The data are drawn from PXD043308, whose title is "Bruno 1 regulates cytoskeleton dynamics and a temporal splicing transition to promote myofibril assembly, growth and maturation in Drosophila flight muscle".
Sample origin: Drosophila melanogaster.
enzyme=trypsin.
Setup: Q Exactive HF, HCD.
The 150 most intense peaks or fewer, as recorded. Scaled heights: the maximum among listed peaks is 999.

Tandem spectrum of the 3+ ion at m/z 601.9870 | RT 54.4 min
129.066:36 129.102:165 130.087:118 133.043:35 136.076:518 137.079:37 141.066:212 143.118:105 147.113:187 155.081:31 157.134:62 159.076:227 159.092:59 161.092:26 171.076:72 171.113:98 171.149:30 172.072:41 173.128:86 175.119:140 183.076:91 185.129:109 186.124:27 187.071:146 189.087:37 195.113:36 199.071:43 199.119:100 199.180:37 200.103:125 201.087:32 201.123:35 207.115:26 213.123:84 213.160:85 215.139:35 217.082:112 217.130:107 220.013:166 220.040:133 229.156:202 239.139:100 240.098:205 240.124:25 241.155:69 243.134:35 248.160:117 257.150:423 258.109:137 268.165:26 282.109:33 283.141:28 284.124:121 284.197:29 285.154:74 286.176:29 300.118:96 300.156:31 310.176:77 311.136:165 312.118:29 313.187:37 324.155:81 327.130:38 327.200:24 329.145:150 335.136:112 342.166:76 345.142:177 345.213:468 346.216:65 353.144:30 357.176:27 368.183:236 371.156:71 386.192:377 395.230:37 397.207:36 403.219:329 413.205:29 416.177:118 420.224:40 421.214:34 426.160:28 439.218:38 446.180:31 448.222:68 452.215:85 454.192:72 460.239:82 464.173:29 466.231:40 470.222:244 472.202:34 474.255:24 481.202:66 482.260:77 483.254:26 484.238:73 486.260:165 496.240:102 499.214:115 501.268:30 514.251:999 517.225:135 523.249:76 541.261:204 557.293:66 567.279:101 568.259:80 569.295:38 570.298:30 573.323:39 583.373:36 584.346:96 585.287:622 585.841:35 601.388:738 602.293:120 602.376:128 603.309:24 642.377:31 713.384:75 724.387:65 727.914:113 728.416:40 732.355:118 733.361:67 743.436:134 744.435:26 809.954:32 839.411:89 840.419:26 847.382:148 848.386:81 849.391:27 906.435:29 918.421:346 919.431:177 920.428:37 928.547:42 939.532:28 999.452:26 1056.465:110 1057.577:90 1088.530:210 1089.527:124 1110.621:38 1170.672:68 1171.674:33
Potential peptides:
1. GEYGNLIEK[Carbamidomethyl]GIIDPTK - leaning
Precursor neutral mass: 1802.939 Da
Matched peaks: y1 = 147.113, y2 = 248.160, y3 = 345.213, y4 = 460.239, y5 = 573.323, y7 = 743.436, y8 = 928.547, y10 = 1170.672, y10++ = 585.841, y11++ = 642.377, y13++ = 727.914, b2 = 187.071, y1-H2O = 129.102, y1-NH3 = 130.087, y3-H2O = 327.200, a2 = 159.076, imm Y = 136.076, imm Y iso1 = 137.079, y3 iso1 = 346.216, y13++ iso1 = 728.416, y7 iso1 = 744.435, y10 iso1 = 1171.674